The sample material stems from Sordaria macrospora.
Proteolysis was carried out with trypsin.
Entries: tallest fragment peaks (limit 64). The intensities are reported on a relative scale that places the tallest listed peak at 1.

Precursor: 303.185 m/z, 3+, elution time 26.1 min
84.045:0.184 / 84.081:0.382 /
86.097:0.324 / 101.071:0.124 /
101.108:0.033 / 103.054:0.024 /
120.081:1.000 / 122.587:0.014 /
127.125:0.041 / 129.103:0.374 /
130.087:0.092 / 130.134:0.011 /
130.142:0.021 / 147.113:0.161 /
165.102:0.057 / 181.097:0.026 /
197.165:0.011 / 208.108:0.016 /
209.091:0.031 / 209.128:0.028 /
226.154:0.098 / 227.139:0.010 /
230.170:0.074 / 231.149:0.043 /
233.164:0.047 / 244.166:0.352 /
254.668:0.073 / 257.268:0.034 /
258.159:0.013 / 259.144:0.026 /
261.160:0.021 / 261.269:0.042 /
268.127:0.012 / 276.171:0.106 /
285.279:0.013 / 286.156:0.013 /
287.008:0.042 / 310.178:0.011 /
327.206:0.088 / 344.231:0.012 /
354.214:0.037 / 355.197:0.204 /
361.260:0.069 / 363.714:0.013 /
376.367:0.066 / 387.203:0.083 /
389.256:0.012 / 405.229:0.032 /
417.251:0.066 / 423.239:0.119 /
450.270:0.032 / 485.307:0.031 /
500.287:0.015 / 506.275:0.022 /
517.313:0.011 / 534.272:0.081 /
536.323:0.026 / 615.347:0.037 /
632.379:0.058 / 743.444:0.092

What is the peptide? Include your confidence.
1) FKFLQPK, probability 0.99

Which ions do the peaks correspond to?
{"immonium F": 120.08, "immonium K-NH3": 84.08, "y_1-H2O": 129.10, "y_2": 244.17, "immonium L/I": 86.10, "y_3-NH3": 355.20, "immonium Q-NH3": 84.05, "y_1": 147.11, "immonium Q": 101.07, "b_3": 423.24, "b_2": 276.17, "y_2-H2O": 226.15, "y_1-NH3": 130.09, "y_6-NH3": 743.44, "y_5": 632.38, "int(FL-CO)": 233.16, "y_3-H2O": 354.21, "y_5-NH3": 615.35, "immonium K": 101.11, "b_3-H2O": 405.23, "y_4": 485.31, "b_2-NH3": 259.14, "b_4": 536.32, "int(FL)": 261.16, "y_2++": 122.59, "b_2-H2O": 258.16, "int(KFL)": 389.26, "int(KFLQ)": 517.31, "y_2-NH3": 227.14}

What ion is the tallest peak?
m/z 120.081, ion immonium F, the immonium ion of phenylalanine.

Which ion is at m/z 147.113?
Assignment for m/z 147.113: y_1, i.e. the last residue (K), charge 1+.

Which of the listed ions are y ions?
y1, y2, y4 and y5.

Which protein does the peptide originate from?
Uncharacterized protein (SMACR_05767, A0A8S8ZRZ6), residues 2 to 8.